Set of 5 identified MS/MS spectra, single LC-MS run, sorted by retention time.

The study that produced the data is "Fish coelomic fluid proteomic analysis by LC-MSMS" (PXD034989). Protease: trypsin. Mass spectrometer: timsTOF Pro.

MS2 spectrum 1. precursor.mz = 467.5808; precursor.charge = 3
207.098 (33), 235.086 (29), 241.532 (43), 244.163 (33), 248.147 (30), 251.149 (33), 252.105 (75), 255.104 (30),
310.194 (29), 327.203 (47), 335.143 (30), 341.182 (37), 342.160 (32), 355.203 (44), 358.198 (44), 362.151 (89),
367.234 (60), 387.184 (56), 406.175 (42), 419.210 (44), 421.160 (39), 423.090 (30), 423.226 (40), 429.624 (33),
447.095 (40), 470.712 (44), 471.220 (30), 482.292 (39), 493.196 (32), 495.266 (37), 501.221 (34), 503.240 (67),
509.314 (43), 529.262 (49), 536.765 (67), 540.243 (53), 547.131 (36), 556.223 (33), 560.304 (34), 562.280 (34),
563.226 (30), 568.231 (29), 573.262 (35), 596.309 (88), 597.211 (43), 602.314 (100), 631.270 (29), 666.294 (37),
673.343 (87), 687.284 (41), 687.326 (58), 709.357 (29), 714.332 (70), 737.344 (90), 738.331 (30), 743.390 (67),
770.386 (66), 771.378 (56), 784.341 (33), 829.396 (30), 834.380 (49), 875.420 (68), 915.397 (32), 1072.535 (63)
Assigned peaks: y(2) 244.163, y(4) 495.266, y(5) 596.309, y(6) 743.390, y(9) 1072.535, y(9)(2+) 536.765, y(3)-NH3 341.182, b(5)-H2O 509.314
Possible sequences:
* SLKPTMFTHNPK: probable
Molecular formula: C63H101N17O17S; Cleavages seen: 5 of 11; Stretches of unproven order: S1-K3, P4-M6, H9-N10, P11-K12

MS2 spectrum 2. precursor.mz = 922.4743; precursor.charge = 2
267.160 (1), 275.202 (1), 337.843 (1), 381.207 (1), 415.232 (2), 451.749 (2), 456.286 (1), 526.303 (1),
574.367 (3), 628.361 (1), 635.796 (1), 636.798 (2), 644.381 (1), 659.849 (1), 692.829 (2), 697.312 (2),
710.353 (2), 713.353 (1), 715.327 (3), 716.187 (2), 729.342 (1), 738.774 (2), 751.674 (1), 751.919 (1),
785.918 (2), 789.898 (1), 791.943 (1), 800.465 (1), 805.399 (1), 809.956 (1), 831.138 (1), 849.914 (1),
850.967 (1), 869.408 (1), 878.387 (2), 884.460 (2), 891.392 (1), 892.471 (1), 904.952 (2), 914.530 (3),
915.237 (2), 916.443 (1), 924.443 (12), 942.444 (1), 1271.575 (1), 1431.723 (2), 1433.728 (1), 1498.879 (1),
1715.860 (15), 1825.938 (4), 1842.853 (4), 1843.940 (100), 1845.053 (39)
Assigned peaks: y(4) 574.367, y(6) 800.465, y(11) 1431.723, y(12)(2+) 789.898, y(13) 1715.860, b(7) 884.460, b(10)(2+) 635.796, y(13)-NH3(2+) 849.914, prec 1843.940
Possible sequences:
* KHFLTQEC(+57.02)PEWLKK: probable
Molecular formula: C85H130N22O22S; Cleavages seen: 6 of 13; Stretches of unproven order: L4-E7, P9-E10, W11-K14

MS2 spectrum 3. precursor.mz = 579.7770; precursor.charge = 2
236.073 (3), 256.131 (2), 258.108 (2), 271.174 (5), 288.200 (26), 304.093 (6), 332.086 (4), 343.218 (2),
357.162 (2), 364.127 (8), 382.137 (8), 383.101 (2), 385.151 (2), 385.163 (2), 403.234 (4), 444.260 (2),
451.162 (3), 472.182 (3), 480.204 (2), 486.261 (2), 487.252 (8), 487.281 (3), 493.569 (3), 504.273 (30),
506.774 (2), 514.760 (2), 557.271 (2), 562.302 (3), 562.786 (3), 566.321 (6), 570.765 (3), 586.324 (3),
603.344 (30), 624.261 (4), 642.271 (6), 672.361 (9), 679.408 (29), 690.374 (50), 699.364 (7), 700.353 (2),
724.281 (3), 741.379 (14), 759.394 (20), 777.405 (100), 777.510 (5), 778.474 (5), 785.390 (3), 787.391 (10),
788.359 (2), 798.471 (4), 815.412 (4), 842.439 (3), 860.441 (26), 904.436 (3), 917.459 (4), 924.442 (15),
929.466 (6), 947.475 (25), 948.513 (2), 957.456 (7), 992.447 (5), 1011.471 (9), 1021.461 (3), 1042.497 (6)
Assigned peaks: y(2) 288.200, y(3) 403.234, y(4) 504.273, y(5) 603.344, y(6) 690.374, y(7) 777.405, y(8) 924.442, y(9) 1011.471, b(3) 382.137, y(2)-NH3 271.174, y(4)-H2O 486.261, y(4)-NH3 487.252, y(5)-NH3 586.324, y(6)-H2O 672.361, y(7)-H2O 759.394, y(8)-CH4SO 860.441, y(9)-CH4SO 947.475, b(3)-H2O 364.127, b(4)-H2O 451.162, prec-H2O(2+) 570.765
Possible sequences:
* FSM(+15.99)SSVTDLR: confident
Molecular formula: C48H79N13O18S; Cleavages seen: 8 of 9; Stretches of unproven order: L9-R10

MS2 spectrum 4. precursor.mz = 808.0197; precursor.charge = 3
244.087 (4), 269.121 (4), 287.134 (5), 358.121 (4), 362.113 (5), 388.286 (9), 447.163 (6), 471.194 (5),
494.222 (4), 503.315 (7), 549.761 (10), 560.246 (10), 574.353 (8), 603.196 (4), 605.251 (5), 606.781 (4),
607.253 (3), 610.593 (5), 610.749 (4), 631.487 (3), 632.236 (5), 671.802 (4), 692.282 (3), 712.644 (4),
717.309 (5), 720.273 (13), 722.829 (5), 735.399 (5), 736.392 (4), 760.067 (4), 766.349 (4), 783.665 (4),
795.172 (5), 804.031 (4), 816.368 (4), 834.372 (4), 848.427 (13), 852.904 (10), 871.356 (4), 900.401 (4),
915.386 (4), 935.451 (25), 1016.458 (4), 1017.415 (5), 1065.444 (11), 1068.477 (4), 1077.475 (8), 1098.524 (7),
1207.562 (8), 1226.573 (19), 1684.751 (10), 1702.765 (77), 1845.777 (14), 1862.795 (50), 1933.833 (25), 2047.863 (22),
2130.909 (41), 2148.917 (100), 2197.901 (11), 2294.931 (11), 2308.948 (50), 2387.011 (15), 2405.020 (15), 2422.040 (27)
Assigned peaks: y(3) 388.286, y(4) 503.315, y(5) 574.353, y(7) 848.427, y(8) 935.451, y(9) 1098.524, y(9)(2+) 549.761, y(10) 1226.573, y(14) 1702.765, y(15) 1862.795, y(16) 1933.833, y(17) 2047.863, y(18) 2148.917, y(19) 2308.948, b(5) 560.246, b(6) 720.273, y(14)-H2O 1684.751, y(15)-NH3 1845.777, y(18)-H2O 2130.909, b(4)-H2O 471.194, a(6) 692.282, prec 2422.040, int(TNA-H2O) 269.121, int(TNA) 287.134, int(SNC(+57.02)) 362.113, int(C(+57.02)TNA) 447.163, int(PYTDQ) 605.251
Possible sequences:
* LC(+57.02)TNAC(+57.02)PYTDQYSNC(+57.02)ADLKK: confident
Molecular formula: C100H156N28O36S3; Cleavages seen: 13 of 19; Stretches of unproven order: P7-D10, N14-C15, L18-K20

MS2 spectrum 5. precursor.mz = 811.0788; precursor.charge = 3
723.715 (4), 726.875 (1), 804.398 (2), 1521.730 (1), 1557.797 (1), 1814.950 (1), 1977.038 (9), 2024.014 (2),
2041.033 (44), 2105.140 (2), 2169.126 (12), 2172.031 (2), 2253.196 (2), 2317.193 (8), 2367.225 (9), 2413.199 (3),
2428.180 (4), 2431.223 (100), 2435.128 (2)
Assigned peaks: y(13) 1557.797, y(16) 1814.950, y(18) 2041.033, y(19) 2169.126, y(19)(3+) 723.715, b(13)(2+) 726.875, b(19) 2172.031, y(18)-CH4SO 1977.038, y(18)-NH3 2024.014, y(19)-CH4SO 2105.140, prec 2431.223
Possible sequences:
* DFKPETGVRPLPDWASDM(+15.99)LLK: probable
Molecular formula: C110H171N27O33S; Cleavages seen: 6 of 20; Stretches of unproven order: D1-F2, P4-E5, T6-V8, R9-D13, W14-L19, L20-K21